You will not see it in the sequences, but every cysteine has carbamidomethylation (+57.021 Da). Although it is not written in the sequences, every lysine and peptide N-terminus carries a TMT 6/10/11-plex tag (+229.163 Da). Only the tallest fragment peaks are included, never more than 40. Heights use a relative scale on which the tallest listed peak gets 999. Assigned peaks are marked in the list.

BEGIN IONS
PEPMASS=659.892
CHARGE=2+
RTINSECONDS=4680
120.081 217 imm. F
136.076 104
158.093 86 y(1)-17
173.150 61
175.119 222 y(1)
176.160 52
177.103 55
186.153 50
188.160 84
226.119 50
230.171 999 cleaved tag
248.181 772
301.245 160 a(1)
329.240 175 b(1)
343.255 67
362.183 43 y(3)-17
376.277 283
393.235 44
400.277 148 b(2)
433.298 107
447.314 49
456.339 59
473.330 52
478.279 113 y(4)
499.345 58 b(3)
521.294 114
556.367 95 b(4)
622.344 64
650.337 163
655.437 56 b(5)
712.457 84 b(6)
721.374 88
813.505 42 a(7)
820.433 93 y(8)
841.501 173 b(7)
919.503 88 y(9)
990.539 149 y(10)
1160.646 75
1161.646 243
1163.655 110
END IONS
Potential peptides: {"VAVGVGEVGFR": "secure, 99%"}
PTMs: only the fixed ones | Molecular formula: C57[13C]4H100N15[15N]O16 | Calculated monoisotopic mass: 1317.7608 Da | Intensity explained: 52% | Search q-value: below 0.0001 | Observed mass: 1317.769 Da | Order not shown by the fragments: V8-F10

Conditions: The sample was obtained from Mus musculus. Experimental condition: material: spinal cord, Triton X-100 insoluble fraction; extract: 0.5% Triton X-100 insoluble fraction. Proteins were proteolysed with trypsin. Instrument used: Orbitrap Fusion Lumos.